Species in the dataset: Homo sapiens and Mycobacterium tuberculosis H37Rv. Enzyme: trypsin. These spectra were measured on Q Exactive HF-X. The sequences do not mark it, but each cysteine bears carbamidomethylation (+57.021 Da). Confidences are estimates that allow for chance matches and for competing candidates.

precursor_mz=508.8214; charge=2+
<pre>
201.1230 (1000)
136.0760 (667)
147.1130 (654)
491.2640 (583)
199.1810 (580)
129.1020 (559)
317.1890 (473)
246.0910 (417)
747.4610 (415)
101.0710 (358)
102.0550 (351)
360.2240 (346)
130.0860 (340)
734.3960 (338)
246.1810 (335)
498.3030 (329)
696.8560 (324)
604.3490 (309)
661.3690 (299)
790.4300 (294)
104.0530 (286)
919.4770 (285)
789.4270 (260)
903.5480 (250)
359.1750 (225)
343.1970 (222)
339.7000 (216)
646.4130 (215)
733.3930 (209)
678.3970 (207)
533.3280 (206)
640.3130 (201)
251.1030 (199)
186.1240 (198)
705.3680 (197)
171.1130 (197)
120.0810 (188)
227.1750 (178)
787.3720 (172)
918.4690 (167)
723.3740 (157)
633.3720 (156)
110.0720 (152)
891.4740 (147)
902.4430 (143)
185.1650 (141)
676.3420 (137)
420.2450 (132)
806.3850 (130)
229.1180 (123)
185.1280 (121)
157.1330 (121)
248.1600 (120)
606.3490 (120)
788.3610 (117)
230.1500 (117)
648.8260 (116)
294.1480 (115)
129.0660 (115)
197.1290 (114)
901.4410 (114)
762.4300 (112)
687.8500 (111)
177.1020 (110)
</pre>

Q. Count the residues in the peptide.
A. The peptide has 10 residues.

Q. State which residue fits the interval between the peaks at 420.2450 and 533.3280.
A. With a residue mass of 113.0841, leucine or isoleucine (L/I) matches the gap of 113.0830.

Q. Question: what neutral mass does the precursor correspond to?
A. That works out to 1015.628 Da: (m/z − 1.00728) × 2.

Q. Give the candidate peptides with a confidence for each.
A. LGVTILTATK
Confidence: firm, 99%

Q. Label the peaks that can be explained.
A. y1-18 (129.10) | y1-17 (130.09) | y1 (147.11) | b2 (171.11) | y2-18 (230.15) | y2 (248.16) | y4 (420.25) | y5 (533.33) | y6 (646.41) | y7 (747.46) | y9 (903.55)

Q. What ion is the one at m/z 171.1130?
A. m/z 171.1130: b2, the first 2 residues (LG), charge 1+.

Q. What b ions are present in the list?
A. b2.

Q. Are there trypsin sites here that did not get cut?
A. Missed cleavages: none.

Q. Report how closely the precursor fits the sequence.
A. Computed m/z 508.8211, giving +0.5 ppm error.